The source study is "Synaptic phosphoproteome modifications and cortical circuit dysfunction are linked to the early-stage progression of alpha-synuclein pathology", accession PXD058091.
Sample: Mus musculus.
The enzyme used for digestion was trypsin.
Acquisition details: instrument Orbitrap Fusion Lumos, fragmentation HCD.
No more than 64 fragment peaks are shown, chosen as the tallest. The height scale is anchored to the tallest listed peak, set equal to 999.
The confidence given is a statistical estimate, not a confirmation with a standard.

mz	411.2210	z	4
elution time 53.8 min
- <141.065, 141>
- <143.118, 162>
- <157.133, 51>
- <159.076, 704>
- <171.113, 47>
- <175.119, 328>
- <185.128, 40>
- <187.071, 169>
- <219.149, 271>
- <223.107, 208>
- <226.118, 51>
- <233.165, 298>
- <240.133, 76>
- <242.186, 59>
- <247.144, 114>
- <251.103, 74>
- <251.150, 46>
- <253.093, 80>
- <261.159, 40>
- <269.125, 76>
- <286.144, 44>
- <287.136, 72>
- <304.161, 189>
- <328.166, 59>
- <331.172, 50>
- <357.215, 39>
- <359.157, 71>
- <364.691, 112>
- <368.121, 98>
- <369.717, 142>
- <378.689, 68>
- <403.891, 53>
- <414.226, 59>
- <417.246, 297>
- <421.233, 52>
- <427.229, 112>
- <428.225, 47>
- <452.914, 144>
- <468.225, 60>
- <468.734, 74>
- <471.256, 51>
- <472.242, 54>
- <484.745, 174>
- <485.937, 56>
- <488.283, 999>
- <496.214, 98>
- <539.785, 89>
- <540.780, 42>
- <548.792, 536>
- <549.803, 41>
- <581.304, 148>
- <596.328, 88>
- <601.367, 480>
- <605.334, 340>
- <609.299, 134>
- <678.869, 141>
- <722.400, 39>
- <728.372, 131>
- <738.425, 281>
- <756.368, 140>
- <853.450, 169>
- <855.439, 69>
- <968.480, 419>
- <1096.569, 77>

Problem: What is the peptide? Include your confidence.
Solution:
* DAVFLKDN[Deamidated]HLAIER 99%

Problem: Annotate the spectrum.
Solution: {"143.118": "int. AV-CO", "157.133": "int. LA-CO", "159.076": "a2", "171.113": "int. AV", "175.119": "y1", "185.128": "int. LA", "187.071": "b2", "219.149": "int. VF-CO", "233.165": "int. FL-CO", "242.186": "int. LK", "247.144": "int. VF", "251.150": "int. HL", "253.093": "int. N[Deamidated]H", "261.159": "int. FL", "287.136": "y2-NH3", "304.161": "y2", "357.215": "int. LKD", "359.157": "int. KDN[Deamidated]", "368.121": "int. DN[Deamidated]H", "369.717": "y6++", "403.891": "y10+++", "417.246": "y3", "427.229": "y7++", "452.914": "y11+++", "471.256": "y4-NH3", "472.242": "int. LKDN[Deamidated]", "484.745": "y8++", "485.937": "y12+++", "488.283": "y4", "496.214": "int. KDN[Deamidated]H", "539.785": "y9-H2O++", "548.792": "y9++", "596.328": "y10-H2O++", "601.367": "y5", "605.334": "y10++", "678.869": "y11++", "738.425": "y6", "853.450": "y7", "968.480": "y8", "1096.569": "y9"}

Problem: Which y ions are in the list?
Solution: y1, y2, y3, y4, y5, y6, y7, y8, y9, y10, y11 and y12.

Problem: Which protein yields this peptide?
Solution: Band 4.1-like protein 1 (Epb41l1, Q9Z2H5), residues 590 to 603.